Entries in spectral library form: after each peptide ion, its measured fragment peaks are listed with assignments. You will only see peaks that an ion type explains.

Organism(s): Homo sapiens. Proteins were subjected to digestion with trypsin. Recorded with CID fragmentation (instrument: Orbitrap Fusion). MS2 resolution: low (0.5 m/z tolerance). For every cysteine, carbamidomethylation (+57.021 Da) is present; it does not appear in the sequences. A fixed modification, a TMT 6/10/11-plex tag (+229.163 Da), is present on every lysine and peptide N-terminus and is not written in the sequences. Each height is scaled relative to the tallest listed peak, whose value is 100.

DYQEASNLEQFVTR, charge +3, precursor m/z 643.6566
276.22 [16%] "y2"
375.35 [10%] "y3"
383.36 [13%] "b4++"
418.94 [22%] "b5++"
503.88 [5%] "y8++"
510.45 [13%] "b7-H2O++"
519.40 [12%] "b7++"
522.34 [16%] "y4"
547.37 [4%] "y9++"
576.18 [100%] "b8++"
582.97 [4%] "y10++"
636.20 [7%] "b3"
650.35 [15%] "y5"
765.47 [17%] "b4"
777.93 [46%] "b11++"
779.25 [46%] "y6"
780.30 [11%] "y6 isotope"
827.51 [40%] "b12++"
836.22 [11%] "b5"
877.98 [19%] "b13++"
923.47 [7%] "b6"
Match confidence: 99%

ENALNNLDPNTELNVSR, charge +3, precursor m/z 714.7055
500.02 [57%] "b7++"
515.56 [100%] "y9++"
885.36 [18%] "b6"
998.33 [13%] "b7"
1029.20 [41%] "y9"
1030.37 [17%] "y9 isotope"
1113.33 [39%] "b8"
1114.42 [19%] "b8 isotope"
1144.23 [24%] "y10"
1145.25 [11%] "y10 isotope"
Match confidence: 99%

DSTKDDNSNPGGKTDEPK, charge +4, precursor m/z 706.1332
345.26 [5%] "b1"
376.36 [6%] "y1"
473.44 [22%] "y2"
474.37 [7%] "y2 isotope"
503.67 [35%] "b5++"
561.15 [80%] "b6++"
584.34 [12%] "y3-H2O"
602.40 [19%] "y3"
603.47 [8%] "y3 isotope"
685.15 [15%] "y9-H2O++"
693.71 [12%] "y9++"
741.18 [100%] "b15+++"
751.18 [7%] "y10++"
784.10 [25%] "b16+++"
794.66 [6%] "y11++"
818.35 [4%] "y5"
851.87 [46%] "y12++"
908.99 [12%] "y13++"
1110.50 [3%] "b15++"
Match confidence: 99%

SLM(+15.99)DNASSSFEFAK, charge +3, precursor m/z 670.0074
376.35 [90%] "y1"
377.31 [21%] "y1 isotope"
447.33 [67%] "y2"
448.39 [13%] "y2 isotope"
483.00 [18%] "b7++"
566.18 [19%] "y8++"
594.38 [59%] "y3"
595.45 [22%] "y3 isotope"
601.68 [12%] "y9++"
634.57 [99%] "b10-H2O++"
692.29 [13%] "b4"
707.93 [79%] "b11++"
723.40 [42%] "y4"
724.40 [15%] "y4 isotope"
772.51 [21%] "b12-H2O++"
781.46 [100%] "b12++"
817.29 [87%] "b13++"
877.27 [21%] "b6"
Match confidence: 99%

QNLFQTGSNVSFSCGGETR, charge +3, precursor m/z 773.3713
276.27 [3%] "y2"
519.32 [5%] "y5"
585.49 [6%] "b3"
660.34 [100%] "b10++"
694.81 [12%] "b11-H2O++ or b11-NH3++"
732.40 [7%] "b4"
733.46 [2%] "b4 isotope"
766.27 [8%] "y7"
860.40 [8%] "b5"
861.38 [2%] "b5 isotope"
913.24 [9%] "y8"
914.29 [4%] "y8 isotope"
1000.18 [24%] "y9"
Match confidence: 99%